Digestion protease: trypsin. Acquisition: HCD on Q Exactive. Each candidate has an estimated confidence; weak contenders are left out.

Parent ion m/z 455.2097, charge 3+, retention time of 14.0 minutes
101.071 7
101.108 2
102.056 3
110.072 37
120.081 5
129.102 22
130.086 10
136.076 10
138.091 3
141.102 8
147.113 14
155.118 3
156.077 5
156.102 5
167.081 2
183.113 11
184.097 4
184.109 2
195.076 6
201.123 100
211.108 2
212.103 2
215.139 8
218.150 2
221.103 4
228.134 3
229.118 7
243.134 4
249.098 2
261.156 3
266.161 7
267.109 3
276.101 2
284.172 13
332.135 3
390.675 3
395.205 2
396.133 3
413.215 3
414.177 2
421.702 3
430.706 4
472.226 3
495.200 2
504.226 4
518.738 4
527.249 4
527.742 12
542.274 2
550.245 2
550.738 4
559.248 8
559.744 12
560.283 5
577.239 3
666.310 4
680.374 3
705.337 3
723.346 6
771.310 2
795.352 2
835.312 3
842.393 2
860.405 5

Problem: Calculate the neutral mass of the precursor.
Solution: 1362.607 Da. Working: subtract the proton mass 1.00728 from the m/z, then multiply by 3.

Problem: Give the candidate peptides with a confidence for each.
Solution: DLQM[Oxidation]HYFEHK [99%]

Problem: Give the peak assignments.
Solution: [(201.123, "a2"), (110.072, "Imm-H"), (129.102, "y1-H2O"), (147.113, "y1"), (284.172, "y2"), (559.744, "y8-NH3(2+)"), (136.076, "Imm-Y"), (130.086, "y1-NH3"), (559.248, "y8-H2O(2+)"), (101.071, "Imm-Q"), (266.161, "y2-H2O"), (229.118, "b2"), (723.346, "y5"), (120.081, "Imm-F"), (860.405, "y6"), (560.283, "y4"), (430.706, "y6(2+)"), (504.226, "y7(2+)"), (472.226, "y7-CH4SO(2+)"), (421.702, "y6-H2O(2+)"), (102.056, "Imm-E"), (577.239, "int(HYFE)"), (705.337, "y5-H2O"), (413.215, "y3"), (267.109, "int(EH)"), (542.274, "y4-H2O"), (414.177, "int(FEH)"), (249.098, "int(EH-H2O)"), (395.205, "y3-H2O"), (211.108, "b2-H2O"), (276.101, "int(QM[Oxidation])"), (842.393, "y6-H2O"), (101.108, "Imm-K")]

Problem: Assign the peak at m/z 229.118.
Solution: The peak at m/z 229.118 is b2: the first 2 residues (DL), charge 1+.

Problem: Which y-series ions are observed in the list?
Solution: y1, y2, y3, y4, y5, y6 and y7.

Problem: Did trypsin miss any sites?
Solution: No.